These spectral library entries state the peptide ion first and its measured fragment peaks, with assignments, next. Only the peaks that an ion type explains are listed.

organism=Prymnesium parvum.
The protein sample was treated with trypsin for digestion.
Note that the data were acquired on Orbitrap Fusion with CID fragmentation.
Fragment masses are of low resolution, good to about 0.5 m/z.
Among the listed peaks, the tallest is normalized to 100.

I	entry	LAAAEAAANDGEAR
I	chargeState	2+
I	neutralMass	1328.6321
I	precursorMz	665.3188
246.19	22.4 = y2
256.07	9.5 = b3
327.25	10.3 = b4
375.26	6.8 = y3
428.24	8.4 = a5
432.32	44.5 = y4
433.24	4.0 = y4 13C
456.16	17.7 = b5
499.22	3.9 = a6
509.29	13.3 = b6-H2O
510.25	3.8 = b6-H2O 13C
527.28	34.1 = b6
528.45	13.5 = b6 13C
547.24	14.1 = y5
548.33	4.5 = y5 13C
580.36	5.7 = b7-H2O
598.29	77.5 = b7
599.28	16.6 = b7 13C
644.21	12.0 = y6-NH3
656.76	51.7 = prec-H2O^2
661.28	24.8 = y6
662.35	4.5 = y6 13C
732.35	100.0 = y7
733.37	20.4 = y7 13C
803.40	78.5 = y8
804.41	15.0 = y8 13C
874.36	47.3 = y9
898.36	5.9 = b10
1003.53	28.9 = y10
1004.59	10.1 = y10 13C
1067.39	7.6 = b12-NH3
1074.48	7.6 = y11
1084.58	14.7 = b12
1085.43	5.7 = b12 13C
1145.52	5.9 = y12
1155.58	6.2 = b13
P(correct): 99%